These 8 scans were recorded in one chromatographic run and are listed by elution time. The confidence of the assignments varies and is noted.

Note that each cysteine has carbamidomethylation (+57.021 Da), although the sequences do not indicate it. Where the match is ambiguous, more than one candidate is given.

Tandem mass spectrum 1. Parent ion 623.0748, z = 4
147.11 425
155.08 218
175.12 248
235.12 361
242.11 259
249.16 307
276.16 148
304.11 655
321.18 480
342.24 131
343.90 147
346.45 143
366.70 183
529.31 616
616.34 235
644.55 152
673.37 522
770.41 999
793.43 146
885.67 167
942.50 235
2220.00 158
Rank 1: HPGAHQVSNLHGNVVTAPGSPSLGR, 90%
Precursor mass error: +0.7 ppm
Fragment assignments:
- y8, 770.41
- y5, 529.31
- y7, 673.37
- b2, 235.12
- internal PGS, 242.11
- y1, 175.12
- y10, 942.50
- y6, 616.34
- internal PG, 155.08

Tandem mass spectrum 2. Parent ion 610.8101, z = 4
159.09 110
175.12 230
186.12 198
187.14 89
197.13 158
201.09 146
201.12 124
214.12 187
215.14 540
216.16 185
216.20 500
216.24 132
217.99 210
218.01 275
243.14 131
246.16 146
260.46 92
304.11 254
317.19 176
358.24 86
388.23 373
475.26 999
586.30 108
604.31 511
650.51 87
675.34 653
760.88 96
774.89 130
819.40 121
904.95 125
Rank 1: ELTGERLEQARGPEAQAESAAAR, 90%
Precursor mass error: +0.4 ppm
Fragment assignments:
- y5, 475.26
- y7, 675.34
- a2, 215.14
- y6, 604.31
- y4, 388.23
- y1, 175.12
- internal AAA, 214.12
- y3, 317.19
- y2, 246.16
- internal EA, 201.09
- b2, 243.14
- b14-H2O^2, 774.89
- y6-H2O, 586.30

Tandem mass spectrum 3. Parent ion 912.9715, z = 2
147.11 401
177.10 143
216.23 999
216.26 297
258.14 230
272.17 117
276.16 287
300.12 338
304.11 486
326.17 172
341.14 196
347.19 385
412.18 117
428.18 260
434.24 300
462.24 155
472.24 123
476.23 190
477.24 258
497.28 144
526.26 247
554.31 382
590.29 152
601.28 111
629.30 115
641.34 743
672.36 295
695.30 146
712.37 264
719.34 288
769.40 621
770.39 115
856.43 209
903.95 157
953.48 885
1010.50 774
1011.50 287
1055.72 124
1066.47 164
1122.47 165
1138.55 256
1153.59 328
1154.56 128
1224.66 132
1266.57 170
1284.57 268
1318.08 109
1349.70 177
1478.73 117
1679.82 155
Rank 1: EGATLEGERPLPVEAEK, 90%
Precursor mass error: +1.1 ppm
Fragment assignments:
- y1, 147.11
- y3, 347.19
- b11, 1153.59
- y6, 672.36
- y2, 276.16
- y2-H2O, 258.14
- b4-H2O, 341.14
- y4, 476.23
- b13, 1349.70
- internal PVE, 326.17
- y11, 1224.66
- b5, 472.24
- b14, 1478.73
- b6, 601.28

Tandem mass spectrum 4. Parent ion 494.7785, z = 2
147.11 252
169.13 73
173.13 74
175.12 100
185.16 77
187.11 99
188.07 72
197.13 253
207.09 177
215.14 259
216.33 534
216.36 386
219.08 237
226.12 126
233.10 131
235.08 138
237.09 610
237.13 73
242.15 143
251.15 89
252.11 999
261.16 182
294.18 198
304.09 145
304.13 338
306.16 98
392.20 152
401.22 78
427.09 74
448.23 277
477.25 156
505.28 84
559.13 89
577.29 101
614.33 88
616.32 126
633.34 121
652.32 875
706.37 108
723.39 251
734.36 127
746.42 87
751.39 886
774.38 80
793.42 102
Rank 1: EILQIMNK, 90%
Precursor mass error: +0.1 ppm
Fragment assignments:
- a2, 215.14
- y1, 147.11
- y2, 261.16
- y3, 392.20
- y5-NH3, 616.32
- y5, 633.34
- y6, 746.42
- y4, 505.28

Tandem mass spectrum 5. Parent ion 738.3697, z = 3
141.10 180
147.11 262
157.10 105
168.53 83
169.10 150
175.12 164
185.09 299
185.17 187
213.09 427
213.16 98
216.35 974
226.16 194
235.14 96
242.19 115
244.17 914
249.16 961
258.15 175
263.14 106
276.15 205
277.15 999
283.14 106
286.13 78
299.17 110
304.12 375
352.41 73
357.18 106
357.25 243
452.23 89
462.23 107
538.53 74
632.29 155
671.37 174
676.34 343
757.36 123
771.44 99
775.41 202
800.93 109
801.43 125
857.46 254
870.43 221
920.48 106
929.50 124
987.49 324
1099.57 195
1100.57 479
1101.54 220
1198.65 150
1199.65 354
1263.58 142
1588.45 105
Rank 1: QRQENTIIENPDVPQEFR, 90%
Precursor mass error: +0.0 ppm
Fragment assignments:
- y5, 676.34
- y8, 987.49
- b7, 870.43
- y9, 1101.54
- y6, 775.41
- y1, 175.12
- b6, 757.36

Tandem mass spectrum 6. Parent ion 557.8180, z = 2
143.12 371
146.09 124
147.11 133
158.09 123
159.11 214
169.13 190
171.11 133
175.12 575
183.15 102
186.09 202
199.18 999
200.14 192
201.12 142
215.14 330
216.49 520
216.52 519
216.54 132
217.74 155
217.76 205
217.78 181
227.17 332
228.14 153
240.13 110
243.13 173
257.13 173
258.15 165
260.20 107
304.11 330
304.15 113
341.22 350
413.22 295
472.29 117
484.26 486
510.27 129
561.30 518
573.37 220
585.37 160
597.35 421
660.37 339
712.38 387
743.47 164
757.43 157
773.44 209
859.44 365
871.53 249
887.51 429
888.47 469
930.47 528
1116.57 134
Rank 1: LLMGDLTPVR, 99%
Precursor mass error: -0.2 ppm
Fragment assignments:
- a2, 199.18
- y1, 175.12
- y8, 888.47
- b2, 227.17
- y5, 585.37
- y7, 757.43
- y1-NH3, 158.09
- y4, 472.29
Probably mixed in: AGQQGLSVAFDLATHR/3 at m/z 557.63, with b3 257.13, y3 413.22, y4 484.26, y5 597.35, y6 712.38, y7 859.44

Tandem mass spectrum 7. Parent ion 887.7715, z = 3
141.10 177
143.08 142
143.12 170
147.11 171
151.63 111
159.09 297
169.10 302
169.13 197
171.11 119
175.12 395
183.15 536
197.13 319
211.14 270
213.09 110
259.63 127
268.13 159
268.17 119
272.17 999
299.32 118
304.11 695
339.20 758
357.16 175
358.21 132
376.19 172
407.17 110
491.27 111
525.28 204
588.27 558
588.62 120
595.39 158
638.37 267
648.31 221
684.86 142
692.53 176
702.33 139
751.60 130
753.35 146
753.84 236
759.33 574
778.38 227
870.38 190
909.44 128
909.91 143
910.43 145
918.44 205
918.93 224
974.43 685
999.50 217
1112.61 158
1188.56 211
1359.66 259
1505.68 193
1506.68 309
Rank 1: STPIQWLPGHDLQTLSQGNPDNSR, 90%
Precursor mass error: -0.6 ppm
Fragment assignments:
- internal PIQ, 339.20
- y9, 974.43
- y7, 759.33
- y5, 588.27
- y1, 175.12
- Imm-W, 159.09
- internal PIQWL, 638.37
- internal PGHDLQ, 648.31
- y11, 1188.56
- y17^2, 918.44
- internal PIQW, 525.28
- y8-NH3, 870.38
- y3, 376.19
- b3-H2O, 268.13
- y17-NH3^2, 909.91
- y6, 702.33
- y17-H2O^2, 909.44
- internal LPG, 268.17
- internal PGHD, 407.17

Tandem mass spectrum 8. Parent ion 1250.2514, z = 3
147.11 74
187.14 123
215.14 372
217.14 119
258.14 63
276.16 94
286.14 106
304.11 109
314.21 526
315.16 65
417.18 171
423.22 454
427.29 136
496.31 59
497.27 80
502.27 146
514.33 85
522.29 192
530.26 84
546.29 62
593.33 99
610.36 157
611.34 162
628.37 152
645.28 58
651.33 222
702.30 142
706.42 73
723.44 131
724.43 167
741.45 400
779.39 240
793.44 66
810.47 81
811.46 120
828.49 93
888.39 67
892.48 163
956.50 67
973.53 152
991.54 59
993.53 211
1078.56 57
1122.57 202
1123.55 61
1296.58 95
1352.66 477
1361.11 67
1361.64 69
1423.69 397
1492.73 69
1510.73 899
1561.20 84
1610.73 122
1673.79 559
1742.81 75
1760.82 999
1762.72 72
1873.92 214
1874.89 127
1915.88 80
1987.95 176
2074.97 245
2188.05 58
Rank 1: MLDGIVTDAIEASSIGFNPGHVDIYSASWGPNDDGK, 60% / none of these, 40%
Fragment assignments:
- b4, 417.18
- a5, 502.27
- y7, 702.30
- a2, 217.14
- b5, 530.26
- y16-H2O, 1742.81
- y1, 147.11
- y8, 888.39
- y6, 645.28

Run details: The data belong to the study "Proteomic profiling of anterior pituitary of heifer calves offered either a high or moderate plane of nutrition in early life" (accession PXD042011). The material is from Bos taurus. The study asks how an enhanced plane of nutrition in early life affects the anterior pituitary proteome of heifer calves. Calves were fed a high or moderate plane of nutrition from 3 to 21 weeks of age. Anterior pituitary tissue was then harvested for label-free proteomics. Frozen pituitary tissue was bead-homogenised and the protein extracted, then digested with the PreOmics iST kit. Label-free LC-MS/MS used an M-Class UPLC coupled to a Q Exactive HF-X in random order. Proteins were quantified with MaxQuant. Conditions of this sample: material: anterior pituitary; time: 21 weeks of age. For digestion, trypsin was used. Ions fragmented via HCD.